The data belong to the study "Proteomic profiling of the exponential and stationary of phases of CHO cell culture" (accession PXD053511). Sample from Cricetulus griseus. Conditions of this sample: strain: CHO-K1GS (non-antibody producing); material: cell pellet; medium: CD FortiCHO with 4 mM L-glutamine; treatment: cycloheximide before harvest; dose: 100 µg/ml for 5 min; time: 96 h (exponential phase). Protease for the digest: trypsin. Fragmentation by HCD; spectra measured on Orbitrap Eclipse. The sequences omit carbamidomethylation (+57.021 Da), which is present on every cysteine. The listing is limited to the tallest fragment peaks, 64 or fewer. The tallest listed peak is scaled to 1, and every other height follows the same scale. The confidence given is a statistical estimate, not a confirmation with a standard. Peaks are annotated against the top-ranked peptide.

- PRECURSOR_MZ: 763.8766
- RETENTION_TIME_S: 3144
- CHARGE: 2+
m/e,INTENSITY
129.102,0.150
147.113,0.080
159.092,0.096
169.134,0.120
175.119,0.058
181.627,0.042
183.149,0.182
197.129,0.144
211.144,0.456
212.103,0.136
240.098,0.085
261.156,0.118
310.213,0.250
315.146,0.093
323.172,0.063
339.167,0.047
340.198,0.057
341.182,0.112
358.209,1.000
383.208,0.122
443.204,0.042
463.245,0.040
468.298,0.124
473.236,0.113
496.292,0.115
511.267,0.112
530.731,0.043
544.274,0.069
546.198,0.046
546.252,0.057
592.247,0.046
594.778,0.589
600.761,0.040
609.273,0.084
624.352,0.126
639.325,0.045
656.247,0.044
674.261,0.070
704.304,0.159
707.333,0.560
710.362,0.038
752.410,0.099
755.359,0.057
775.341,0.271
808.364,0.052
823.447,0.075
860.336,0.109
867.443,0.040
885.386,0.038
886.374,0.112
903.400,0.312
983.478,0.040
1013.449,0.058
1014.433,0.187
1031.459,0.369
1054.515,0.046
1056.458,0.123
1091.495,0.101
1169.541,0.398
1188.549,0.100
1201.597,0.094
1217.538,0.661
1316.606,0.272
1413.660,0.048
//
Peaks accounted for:
y1 +K	147.113
y2 +N	261.156
y3 +P	358.209
y4 +D	473.236
y5 +A	544.274
y6 +C	704.304
y7 +A	775.341
y8 +Q	903.400
y9 +Q	1031.459
y10 +W	1217.538
y10²⁺	609.273
y11 +V	1316.606
y12 +P	1413.660
y12²⁺	707.333
b2 +LP	211.144
b3 +V	310.213
b4 +W	496.292
b5 +Q	624.352
b6 +Q	752.410
b7 +A	823.447
b8 +C	983.478
b9 +A	1054.515
b10 +D	1169.541
y1-H2O	129.102
y3-H2O	340.198
y3-NH3	341.182
y8-H2O	885.386
y8-NH3	886.374
y9-H2O	1013.449
y9-NH3	1014.433
y10-NH3²⁺	600.761
a2	183.149
a4	468.298
precursor-NH3²⁺	755.359
PV-CO internal	169.134
PV internal	197.129
PN internal	212.103
WQ internal	315.146
PVW internal	383.208
WQQ internal	443.204
PVWQ internal	511.267
PVWQQ internal	639.325
PVWQQA internal	710.362
imm W	159.092
Leading candidate: LPVWQQACADPNK [secure, 99%]
Molecular formula: C67H103N19O20S
Precursor error: +2.6 ppm
Matched intensity: 81%
Bonds covered: 12 of 12
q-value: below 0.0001
Measured neutral mass: 1525.739 Da
Order taken from the database: none